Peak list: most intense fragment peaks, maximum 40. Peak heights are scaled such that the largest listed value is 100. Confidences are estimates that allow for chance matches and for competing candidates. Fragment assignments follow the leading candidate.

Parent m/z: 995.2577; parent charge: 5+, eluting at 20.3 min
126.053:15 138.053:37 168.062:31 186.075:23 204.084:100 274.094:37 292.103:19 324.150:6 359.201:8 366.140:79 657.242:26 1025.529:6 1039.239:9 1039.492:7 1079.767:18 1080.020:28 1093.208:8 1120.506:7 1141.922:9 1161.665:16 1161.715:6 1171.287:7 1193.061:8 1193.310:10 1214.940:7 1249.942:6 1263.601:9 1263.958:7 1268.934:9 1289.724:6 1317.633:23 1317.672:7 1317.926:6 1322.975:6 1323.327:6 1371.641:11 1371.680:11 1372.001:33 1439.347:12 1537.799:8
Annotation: no assignments
Proposed peptide: unidentified
Precursor neutral mass: 4971.252 Da

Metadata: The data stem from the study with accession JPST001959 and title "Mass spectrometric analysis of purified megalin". The sample derives from Rattus rattus. Experimental condition: extract: purified megalin with co-purified proteins. The protease here was trypsin. The instrument used was TripleTOF 5600.